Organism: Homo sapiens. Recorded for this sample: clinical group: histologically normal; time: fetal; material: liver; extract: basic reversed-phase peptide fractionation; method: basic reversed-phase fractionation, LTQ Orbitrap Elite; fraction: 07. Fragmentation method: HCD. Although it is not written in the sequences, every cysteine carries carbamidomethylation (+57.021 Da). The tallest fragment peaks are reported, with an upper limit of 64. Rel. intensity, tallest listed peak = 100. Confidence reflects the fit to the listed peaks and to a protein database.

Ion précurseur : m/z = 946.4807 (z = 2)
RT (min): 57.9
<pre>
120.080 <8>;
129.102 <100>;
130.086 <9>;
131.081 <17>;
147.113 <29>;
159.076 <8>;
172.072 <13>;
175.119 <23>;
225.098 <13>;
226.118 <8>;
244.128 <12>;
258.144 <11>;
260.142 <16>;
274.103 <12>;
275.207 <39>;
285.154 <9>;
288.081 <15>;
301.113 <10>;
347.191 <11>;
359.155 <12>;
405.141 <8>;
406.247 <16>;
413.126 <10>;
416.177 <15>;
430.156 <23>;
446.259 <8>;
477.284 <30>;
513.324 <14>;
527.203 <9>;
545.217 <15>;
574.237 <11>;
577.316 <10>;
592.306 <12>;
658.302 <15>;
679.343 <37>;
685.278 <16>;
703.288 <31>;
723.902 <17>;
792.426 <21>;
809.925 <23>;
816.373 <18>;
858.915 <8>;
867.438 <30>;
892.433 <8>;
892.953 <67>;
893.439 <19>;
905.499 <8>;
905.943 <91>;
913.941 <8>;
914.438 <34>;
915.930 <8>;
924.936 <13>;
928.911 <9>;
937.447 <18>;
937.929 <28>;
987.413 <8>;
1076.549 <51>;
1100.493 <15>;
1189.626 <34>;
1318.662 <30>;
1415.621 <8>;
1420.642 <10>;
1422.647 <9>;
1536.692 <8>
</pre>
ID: SAN[Deamidated]GDKEIGNIISDAMKK
Confidence: 0.99
Matched intensity: 41% | Bond coverage: 12 of 17
Interpreted peaks:
* 147.113 = y1
* 275.207 = y2
* 406.247 = y3
* 477.284 = y4
* 592.306 = y5
* 679.343 = y6
* 792.426 = y7
* 723.902 = y13++
* 809.925 = y15++
* 867.438 = y16++
* 159.076 = b2
* 274.103 = b3
* 703.288 = b7
* 816.373 = b8
* 129.102 = y1-H2O
* 130.086 = y1-NH3
* 685.278 = b7-H2O
* 131.081 = a2
* 285.154 = int(IGN)
* 288.081 = int(N[Deamidated]GD)
* 405.141 = int(SDAM)
* 416.177 = int(N[Deamidated]GDK)